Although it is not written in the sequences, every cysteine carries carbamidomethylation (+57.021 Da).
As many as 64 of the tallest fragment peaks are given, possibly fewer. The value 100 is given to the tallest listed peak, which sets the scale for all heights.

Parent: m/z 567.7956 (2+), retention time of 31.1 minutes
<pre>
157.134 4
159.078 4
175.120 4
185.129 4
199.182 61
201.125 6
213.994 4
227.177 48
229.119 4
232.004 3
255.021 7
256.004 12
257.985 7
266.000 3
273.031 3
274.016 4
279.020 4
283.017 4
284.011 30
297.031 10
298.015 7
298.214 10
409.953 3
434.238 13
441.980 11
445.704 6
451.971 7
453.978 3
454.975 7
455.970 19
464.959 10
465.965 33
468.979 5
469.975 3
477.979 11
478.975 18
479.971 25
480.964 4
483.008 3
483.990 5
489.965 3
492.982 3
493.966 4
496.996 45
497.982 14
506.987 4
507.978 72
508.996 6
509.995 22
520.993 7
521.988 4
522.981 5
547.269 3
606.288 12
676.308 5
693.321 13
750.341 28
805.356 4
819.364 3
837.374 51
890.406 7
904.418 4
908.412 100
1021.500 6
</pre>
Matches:
* LLASGSGDSTAR: very high, 99%
Chemical formula: C45H79N15O19
Theoretical neutral mass: 1133.5677 Da
Precursor error: +7.9 ppm
Explained intensity: 44%
Bond coverage: 8 of 11
Observed mass: 1133.577 Da
Residues whose order the peaks leave open: G7-D8, S9-A11
Fragment matches:
<pre>
157.134 4 [internal-LA-CO]
159.078 4 [internal-AS]
175.120 4 [y1+]
185.129 4 [internal-LA]
199.182 61 [a2+]
201.125 6 [none]
213.994 4 [none]
227.177 48 [b2+]
229.119 4 [none]
232.004 3 [none]
255.021 7 [none]
256.004 12 [none]
257.985 7 [none]
266.000 3 [none]
273.031 3 [none]
274.016 4 [none]
279.020 4 [none]
283.017 4 [none]
284.011 30 [none]
297.031 10 [none]
298.015 7 [none]
298.214 10 [b3+]
409.953 3 [none]
434.238 13 [y4+]
441.980 11 [none]
445.704 6 [y10-H2O++]
451.971 7 [none]
453.978 3 [none]
454.975 7 [none]
455.970 19 [none]
464.959 10 [none]
465.965 33 [none]
468.979 5 [none]
469.975 3 [none]
477.979 11 [none]
478.975 18 [none]
479.971 25 [none]
480.964 4 [none]
483.008 3 [none]
483.990 5 [none]
489.965 3 [none]
492.982 3 [none]
493.966 4 [none]
496.996 45 [none]
497.982 14 [none]
506.987 4 [none]
507.978 72 [none]
508.996 6 [none]
509.995 22 [none]
520.993 7 [none]
521.988 4 [none]
522.981 5 [none]
547.269 3 [none]
606.288 12 [y6+]
676.308 5 [none]
693.321 13 [y7+]
750.341 28 [y8+]
805.356 4 [none]
819.364 3 [y9-H2O+]
837.374 51 [y9+]
890.406 7 [y10-H2O+]
904.418 4 [none]
908.412 100 [y10+]
1021.500 6 [y11+]
</pre>

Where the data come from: The biological source of the sample is Homo sapiens. MS2 fragmentation method: HCD.